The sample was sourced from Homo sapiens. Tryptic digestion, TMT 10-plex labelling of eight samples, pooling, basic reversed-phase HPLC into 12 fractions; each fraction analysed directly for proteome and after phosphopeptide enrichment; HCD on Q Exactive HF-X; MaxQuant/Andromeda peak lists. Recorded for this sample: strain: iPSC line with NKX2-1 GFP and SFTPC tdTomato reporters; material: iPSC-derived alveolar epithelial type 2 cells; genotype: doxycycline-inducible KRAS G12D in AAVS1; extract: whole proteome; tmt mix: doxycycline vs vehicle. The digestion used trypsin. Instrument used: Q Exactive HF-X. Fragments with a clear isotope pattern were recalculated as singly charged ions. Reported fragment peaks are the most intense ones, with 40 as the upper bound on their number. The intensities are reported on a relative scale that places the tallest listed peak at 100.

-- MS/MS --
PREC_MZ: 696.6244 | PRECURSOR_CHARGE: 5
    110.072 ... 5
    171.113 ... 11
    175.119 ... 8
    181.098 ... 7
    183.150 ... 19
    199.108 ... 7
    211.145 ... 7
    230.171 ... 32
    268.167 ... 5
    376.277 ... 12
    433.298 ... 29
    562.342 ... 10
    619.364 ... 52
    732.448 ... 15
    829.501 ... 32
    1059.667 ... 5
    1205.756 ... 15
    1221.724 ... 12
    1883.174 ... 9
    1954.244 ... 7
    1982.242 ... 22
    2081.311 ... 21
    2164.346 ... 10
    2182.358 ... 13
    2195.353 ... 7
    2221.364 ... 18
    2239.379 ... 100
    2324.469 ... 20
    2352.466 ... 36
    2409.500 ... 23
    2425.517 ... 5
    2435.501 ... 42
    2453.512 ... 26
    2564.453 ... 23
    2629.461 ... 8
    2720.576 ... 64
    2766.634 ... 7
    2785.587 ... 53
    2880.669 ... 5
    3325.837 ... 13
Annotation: 376.28 -> y1, 433.30 -> y2, 562.34 -> y3, 619.36 -> y4, 732.45 -> y5, 829.50 -> y6, 1205.76 -> b6, 2164.35 -> b13-NH3, 2221.36 -> b14-NH3, 2435.50 -> b16-NH3, 268.17 -> internal PLG, 110.07 -> Imm-H, 230.17 -> cleaved tag
Proposed peptides:
#1 (+229.16)-LK(+229.16)HRPDGK(+229.16)YVVVTGITPTPLGEGK(+229.16): good
Modified residues: a TMT 6/10/11-plex tag on the N-terminus, a TMT 6/10/11-plex tag on K2, a TMT 6/10/11-plex tag on K8 and a TMT 6/10/11-plex tag on K24; Chemical formula: C148[13C]16H272N36[15N]4O41; Intensity explained: 34%; Cleavages seen: 7 of 23; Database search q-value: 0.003; Protein match: C-1-tetrahydrofolate synthase, cytoplasmic (MTHFD1, P11586); Location: 363-386; Observed mass: 3478.086 Da; Residues whose order the peaks leave open: L1-D6, G7-T18